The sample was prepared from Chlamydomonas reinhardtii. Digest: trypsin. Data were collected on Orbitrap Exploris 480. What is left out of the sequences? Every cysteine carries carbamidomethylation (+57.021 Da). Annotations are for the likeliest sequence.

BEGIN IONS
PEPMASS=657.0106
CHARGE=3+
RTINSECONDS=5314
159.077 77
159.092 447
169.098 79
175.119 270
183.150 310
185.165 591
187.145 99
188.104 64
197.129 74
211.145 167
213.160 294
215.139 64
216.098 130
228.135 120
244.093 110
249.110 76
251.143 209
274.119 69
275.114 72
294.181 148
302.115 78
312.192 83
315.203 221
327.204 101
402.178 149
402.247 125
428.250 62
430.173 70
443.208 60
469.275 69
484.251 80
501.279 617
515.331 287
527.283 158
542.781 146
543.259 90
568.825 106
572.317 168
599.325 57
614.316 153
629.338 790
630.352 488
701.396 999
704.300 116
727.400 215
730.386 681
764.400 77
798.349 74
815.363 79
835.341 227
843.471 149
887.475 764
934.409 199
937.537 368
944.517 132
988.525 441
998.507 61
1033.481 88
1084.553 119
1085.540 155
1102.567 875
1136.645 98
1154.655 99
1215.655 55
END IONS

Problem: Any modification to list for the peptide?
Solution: Negative.

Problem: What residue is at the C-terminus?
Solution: Arginine, i.e. R.

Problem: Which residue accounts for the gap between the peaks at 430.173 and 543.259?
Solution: The gap is 113.086, which matches leucine or isoleucine (L/I), residue mass 113.084.

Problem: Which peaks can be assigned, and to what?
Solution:
- immonium W, 159.092
- y1, 175.119
- a3, 216.098
- b3, 244.093
- y5^2, 251.143
- internal-PLT-H2O, 294.181
- internal-PLT, 312.192
- a4, 402.178
- b4, 430.173
- y5-NH3, 484.251
- y5, 501.279
- b5, 543.259
- y12-H2O^2, 568.825
- y6, 572.317
- y7, 629.338
- y8, 730.386
- b8-NH3, 798.349
- b8, 815.363
- y9, 843.471
- y10, 944.517
- y12-H2O, 1136.645
- y12, 1154.655

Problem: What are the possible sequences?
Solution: GADWLNSAPLTLTGAPASAR
Confidence: secure, 99%
Probable second peptide in the scan: VLNTWADIINR/2 at m/z 657.86, with b2 213.160, b3 327.204, y3 402.247, b4 428.250, y4 515.331, y6 701.396, y7 887.475, y8 988.525, y9 1102.567, y10 1215.655